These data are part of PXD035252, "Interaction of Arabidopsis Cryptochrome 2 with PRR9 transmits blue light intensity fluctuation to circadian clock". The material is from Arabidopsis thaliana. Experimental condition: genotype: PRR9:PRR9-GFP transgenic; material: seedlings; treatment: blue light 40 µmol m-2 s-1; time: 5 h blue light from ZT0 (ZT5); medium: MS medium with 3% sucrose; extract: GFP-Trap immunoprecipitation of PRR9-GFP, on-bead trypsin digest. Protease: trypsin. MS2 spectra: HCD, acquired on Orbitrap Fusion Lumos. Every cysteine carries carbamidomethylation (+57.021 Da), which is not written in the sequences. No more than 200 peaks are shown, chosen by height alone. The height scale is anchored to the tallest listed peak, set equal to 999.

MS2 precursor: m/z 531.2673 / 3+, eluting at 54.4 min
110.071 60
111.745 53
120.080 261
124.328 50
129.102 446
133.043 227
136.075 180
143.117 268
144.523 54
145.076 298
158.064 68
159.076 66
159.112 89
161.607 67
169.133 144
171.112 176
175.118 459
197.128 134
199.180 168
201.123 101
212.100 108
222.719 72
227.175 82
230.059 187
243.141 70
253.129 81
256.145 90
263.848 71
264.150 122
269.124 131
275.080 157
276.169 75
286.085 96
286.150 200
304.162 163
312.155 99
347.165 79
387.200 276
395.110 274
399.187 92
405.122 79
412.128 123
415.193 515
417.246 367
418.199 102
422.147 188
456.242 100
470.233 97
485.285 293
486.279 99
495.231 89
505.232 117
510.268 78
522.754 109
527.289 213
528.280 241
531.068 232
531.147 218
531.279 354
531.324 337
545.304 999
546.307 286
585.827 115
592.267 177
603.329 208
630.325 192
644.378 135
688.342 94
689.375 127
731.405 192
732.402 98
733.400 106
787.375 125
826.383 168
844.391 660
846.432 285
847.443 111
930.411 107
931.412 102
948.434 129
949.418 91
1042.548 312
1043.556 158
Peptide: CNFKPVDSVQIER
Conf.: confident, 99%
Modified residues: only the fixed ones
Monoisotopic mass: 1590.7824 Da
Backbone bonds with an ion: 10 of 12
Protein: AT5g04600/T32M21_200 (T32M21_200, Q9LZ65)
Measured neutral mass: 1590.780 Da
Order not fixed by the main ion series: C1-N2, P5-V6
Peak annotations:
545.304,y4
175.118,y1
417.246,y3
1042.548,y9
546.307,y4 M+1
846.432,y7
120.080,immonium F
528.280,y4-NH3
133.043,a1
527.289,y4-H2O
286.150,y2-H2O
731.405,y6
422.147,b3
304.162,y2
1043.556,y9 M+1
275.080,b2
644.378,y5
948.434,b8
264.150,y4-H2O++
585.827,y10++
930.411,b8-H2O
931.412,b8-H2O M+1
312.155,internal PVD
732.402,y6 M+1
399.187,internal PVDS
405.122,b3-NH3